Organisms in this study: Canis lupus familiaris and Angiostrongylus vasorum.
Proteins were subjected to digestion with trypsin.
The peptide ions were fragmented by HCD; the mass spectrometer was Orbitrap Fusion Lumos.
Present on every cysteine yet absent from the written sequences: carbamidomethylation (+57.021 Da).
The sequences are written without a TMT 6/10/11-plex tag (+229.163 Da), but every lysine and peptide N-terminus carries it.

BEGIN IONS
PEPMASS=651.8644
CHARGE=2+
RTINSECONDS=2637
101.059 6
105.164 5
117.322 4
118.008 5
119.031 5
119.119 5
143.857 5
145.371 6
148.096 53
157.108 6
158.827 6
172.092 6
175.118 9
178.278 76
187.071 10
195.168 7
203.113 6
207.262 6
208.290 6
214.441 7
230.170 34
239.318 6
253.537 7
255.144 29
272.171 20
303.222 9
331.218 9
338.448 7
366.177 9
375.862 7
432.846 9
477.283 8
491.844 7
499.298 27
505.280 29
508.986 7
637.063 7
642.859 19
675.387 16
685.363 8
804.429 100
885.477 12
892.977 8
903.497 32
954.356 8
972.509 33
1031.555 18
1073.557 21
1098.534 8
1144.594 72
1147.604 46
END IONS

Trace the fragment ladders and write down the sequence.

The precursor at m/z 651.8644 with charge 2+ has a neutral mass of 1301.714 Da.

Reading from the C-terminal end, the y series starts at water plus a proton (19.018):
y1 175.118: +156.100 = R
y2 272.171: +97.053 = P
y4 499.298: +227.127 = perhaps A + R, or L/I + N, or Q + V (order unknown)
y? 685.363: +186.065 = perhaps W, or A + D, or E + G (order unknown)
y? 885.477: +200.114 = perhaps L/I + S, or T + V (order unknown)
y? 972.509: +87.032 = S
Interval from the last y ion to the full peptide (MH+): 330.21 = T with the terminal +229.16

Reading from the N-terminal end, the b series starts at a proton (1.007):
b1 331.218: +330.211 = T with the terminal +229.16
b3 505.280: +174.062 = tentatively S + S
b5 675.387: +170.107 = perhaps A + V, or G + L/I (order unknown)
b6 804.429: +129.042 = E
b7 903.497: +99.068 = V
b8 1031.555: +128.058 = Q
From: last b ion; to: whole peptide (MH+ - H2O); difference: 253.16 = perhaps P + R (order unknown)

From b 505.280, y 885.477 and the neutral mass: 87.03 = S
From b 505.280, y 685.363 and the neutral mass: 113.09 = L/I
From b 675.387, y 685.363 and the neutral mass: 57.02 = G

The peptide that matches is TSSIGEVQPR, with a calculated mass of 1301.714 Da. The ladders do not distinguish L from I.

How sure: near certain
Ion assignments:
157.11 → y1-H2O
175.12 → y1
187.07 → internal GE
230.17 → tag ion
255.14 → y2-NH3
272.17 → y2
303.22 → a1
331.22 → b1
477.28 → a3
499.30 → y4
505.28 → b3
642.86 → p-H2O++
675.39 → b5
685.36 → y6
804.43 → b6
885.48 → y8
903.50 → b7
972.51 → y9
1031.56 → b8